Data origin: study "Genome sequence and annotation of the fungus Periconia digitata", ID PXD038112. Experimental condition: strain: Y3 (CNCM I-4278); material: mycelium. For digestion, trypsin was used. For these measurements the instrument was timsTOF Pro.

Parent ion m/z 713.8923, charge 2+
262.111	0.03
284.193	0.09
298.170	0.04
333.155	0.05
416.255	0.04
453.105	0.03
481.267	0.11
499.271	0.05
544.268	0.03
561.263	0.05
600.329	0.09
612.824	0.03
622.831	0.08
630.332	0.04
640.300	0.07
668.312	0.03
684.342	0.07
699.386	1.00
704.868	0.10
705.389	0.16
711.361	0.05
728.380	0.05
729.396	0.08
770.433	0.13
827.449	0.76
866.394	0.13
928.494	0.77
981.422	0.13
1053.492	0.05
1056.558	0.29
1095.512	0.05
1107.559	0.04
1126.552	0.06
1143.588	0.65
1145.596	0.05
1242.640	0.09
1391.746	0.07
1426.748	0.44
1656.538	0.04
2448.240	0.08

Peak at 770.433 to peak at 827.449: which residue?
Measured gap 57.016 versus residue mass 57.021: a match to glycine (G).

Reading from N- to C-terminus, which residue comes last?
Arginine (R)

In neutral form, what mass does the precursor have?
M = (m/z − 1.00728) × 2 = 1425.770 Da.

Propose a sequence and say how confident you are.
AIVSQTGAPWGLAR
Posterior probability: 0.99

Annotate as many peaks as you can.
b3 at 284.193; y4 at 416.255; b5-H2O at 481.267; b6 at 600.329; y12-H2O²⁺ at 612.824; y6 at 699.386; precursor-H2O²⁺ at 704.868; precursor-NH3²⁺ at 705.389; b8-NH3 at 711.361; b8 at 728.380; y7 at 770.433; y8 at 827.449; y9 at 928.494; y10 at 1056.558; y11-NH3 at 1126.552; y11 at 1143.588; y12 at 1242.640
Likely also present: FGGALDGAADEFTR, charge 2, m/z 713.83; its peaks: b4 at 333.155; b6 at 561.263; y8 at 866.394; y9 at 981.422